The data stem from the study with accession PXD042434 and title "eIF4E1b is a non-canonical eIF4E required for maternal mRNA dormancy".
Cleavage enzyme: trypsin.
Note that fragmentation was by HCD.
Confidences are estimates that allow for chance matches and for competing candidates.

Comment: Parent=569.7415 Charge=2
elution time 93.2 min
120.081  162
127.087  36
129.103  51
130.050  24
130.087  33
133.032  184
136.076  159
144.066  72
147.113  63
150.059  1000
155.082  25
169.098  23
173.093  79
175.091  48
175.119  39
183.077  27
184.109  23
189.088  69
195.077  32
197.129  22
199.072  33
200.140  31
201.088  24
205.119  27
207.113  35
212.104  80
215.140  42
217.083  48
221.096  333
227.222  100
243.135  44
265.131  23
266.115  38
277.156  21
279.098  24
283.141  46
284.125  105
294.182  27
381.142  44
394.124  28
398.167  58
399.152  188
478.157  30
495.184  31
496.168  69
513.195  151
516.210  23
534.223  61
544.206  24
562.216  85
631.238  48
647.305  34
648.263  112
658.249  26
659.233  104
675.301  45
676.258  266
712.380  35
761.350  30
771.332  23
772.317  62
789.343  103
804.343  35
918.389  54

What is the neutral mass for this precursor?
Using (m/z − 1.00728) × 2, the mass is 1137.468 Da.

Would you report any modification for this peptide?
Modifications to report: none.

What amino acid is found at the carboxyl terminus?
M, that is, methionine.

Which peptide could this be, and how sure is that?
NPADDYLEAM
Estimated confidence: firm

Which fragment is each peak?
150.059: y1, 221.096: y2, 676.258: b6, 399.152: int(PADD), 136.076: immonium Y, 513.195: b5, 648.263: a6, 284.125: int(PAD), 659.233: b6-NH3, 789.343: b7, 562.216: int(PADDY), 212.104: b2, 173.093: int(EA-CO), 496.168: b5-NH3, 772.317: b7-NH3, 398.167: b4, 918.389: b8, 283.141: b3, 675.301: int(PADDYL), 243.135: int(LE), 381.142: b4-NH3, 215.140: int(LE-CO), 266.115: b3-NH3, 195.077: b2-NH3, 495.184: b5-H2O, 761.350: a7, 394.124: int(DDY), 183.077: int(EA-H2O), 658.249: b6-H2O, 201.088: int(EA), 279.098: int(DY), 771.332: b7-H2O, 184.109: a2, 265.131: b3-H2O, 169.098: int(PA), 277.156: int(YL)

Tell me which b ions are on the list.
b2, b3, b4, b5, b6, b7 and b8.

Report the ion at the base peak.
Ion y1 is the peak at m/z 150.059: the last residue (M), charge 1+.

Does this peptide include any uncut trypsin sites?
No.

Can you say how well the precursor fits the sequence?
Using the theoretical m/z of 569.7397, one obtains an error of +3.2 ppm.